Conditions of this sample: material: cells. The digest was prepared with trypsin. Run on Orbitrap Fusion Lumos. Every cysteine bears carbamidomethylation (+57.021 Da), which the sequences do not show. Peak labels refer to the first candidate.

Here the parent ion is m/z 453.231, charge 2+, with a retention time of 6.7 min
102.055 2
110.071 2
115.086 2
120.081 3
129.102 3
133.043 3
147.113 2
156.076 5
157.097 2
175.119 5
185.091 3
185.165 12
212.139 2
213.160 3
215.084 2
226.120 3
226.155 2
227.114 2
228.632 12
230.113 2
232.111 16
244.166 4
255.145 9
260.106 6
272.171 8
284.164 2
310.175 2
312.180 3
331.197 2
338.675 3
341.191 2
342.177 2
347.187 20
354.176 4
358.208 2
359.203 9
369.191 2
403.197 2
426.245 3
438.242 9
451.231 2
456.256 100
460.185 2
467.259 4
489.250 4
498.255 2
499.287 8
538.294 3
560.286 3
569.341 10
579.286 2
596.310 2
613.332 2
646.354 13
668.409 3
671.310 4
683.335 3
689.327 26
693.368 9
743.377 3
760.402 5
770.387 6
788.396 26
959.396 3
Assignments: 120.081 immonium F | 129.102 y(1)-H2O | 133.043 a(1) | 147.113 y(1) | 226.155 y(2)-H2O | 232.111 a(2) | 244.166 y(2) | 260.106 b(2) | 331.197 y(3) | 499.287 y(5) | 646.354 y(6)
Peptide matches:
1) CVFPASPK, probability 0.90
Calculated monoisotopic mass: 904.4477 Da
Matched intensity: 14%
Bond coverage: 5 of 7
Residues the ladder does not order: C1-V2, P4-A5
Probable second peptide in the scan: KTQMAEVLPSPR/3 at m/z 452.92, with 175.119 y(1) | 272.171 y(2) | 358.208 b(3) | 359.203 y(3) | 456.256 y(4) | 489.250 b(4) | 560.286 b(5) | 569.341 y(5) | 668.409 y(6) | 689.327 b(6) | 788.396 b(7)